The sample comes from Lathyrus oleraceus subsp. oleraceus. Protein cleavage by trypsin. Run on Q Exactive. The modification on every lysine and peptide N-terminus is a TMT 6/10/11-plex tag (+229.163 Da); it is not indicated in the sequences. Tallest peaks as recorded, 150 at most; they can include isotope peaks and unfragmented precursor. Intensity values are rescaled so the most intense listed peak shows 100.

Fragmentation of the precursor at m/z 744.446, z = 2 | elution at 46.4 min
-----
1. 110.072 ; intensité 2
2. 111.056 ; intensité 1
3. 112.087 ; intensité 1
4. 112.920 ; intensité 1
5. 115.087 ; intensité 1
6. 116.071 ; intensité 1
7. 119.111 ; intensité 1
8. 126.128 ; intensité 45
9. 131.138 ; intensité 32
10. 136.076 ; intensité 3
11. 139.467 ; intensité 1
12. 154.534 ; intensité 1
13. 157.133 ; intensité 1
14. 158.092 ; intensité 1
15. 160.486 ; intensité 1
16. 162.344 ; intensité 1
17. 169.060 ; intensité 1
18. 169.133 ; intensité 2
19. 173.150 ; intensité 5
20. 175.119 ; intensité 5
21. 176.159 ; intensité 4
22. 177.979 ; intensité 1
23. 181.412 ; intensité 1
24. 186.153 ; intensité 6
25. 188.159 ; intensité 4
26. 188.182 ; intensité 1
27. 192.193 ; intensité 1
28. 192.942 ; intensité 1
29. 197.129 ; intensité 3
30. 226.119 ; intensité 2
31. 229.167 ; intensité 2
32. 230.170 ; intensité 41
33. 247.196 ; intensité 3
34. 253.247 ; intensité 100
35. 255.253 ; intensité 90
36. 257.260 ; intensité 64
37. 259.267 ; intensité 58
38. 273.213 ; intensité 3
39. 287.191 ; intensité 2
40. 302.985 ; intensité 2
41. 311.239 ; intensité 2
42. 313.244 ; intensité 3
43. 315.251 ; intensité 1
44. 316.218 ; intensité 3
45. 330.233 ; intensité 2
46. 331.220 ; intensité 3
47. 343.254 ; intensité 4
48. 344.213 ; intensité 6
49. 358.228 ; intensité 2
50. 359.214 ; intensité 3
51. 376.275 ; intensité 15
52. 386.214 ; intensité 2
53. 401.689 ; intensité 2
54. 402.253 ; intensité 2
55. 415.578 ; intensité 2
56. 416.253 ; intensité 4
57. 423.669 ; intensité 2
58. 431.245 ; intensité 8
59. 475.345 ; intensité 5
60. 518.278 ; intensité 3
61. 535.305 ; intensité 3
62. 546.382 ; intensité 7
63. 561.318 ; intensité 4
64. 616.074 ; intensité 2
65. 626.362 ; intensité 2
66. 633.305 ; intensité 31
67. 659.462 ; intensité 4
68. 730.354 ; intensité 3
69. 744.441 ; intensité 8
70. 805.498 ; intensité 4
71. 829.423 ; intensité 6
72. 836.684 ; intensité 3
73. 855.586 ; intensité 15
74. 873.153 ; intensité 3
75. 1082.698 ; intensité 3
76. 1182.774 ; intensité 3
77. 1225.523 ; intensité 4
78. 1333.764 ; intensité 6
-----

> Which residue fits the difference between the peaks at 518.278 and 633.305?
The difference is 115.027, which corresponds to aspartate (D), residue mass 115.027.

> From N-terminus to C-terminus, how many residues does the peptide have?
Peptide length = 10 residues.

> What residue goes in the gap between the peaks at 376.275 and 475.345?
Observed difference: 99.070. Matching residue: valine (V). Residue mass: 99.068.

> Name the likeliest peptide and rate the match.
NSSDPVLAVK
Confidence: almost certain

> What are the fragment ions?
126.13 tag reporter; 230.17 intact tag; 131.14 tag reporter; 633.31 b4; 376.28 y1; 855.59 y6; 431.25 b2; 744.44 p^2; 546.38 y3; 829.42 b6; 344.21 b1; 475.35 y2; 659.46 y4; 730.35 b5; 518.28 b3; 316.22 a1

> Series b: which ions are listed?
b1, b2, b3, b4, b5 and b6.

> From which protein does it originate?
Galactokinase (KIW84_040829, A0A9D5AQB7, Pisum sativum), residues 310 to 319; the same sequence is also encoded elsewhere (other genes: 1).

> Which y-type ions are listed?
y1, y2, y3, y4 and y6.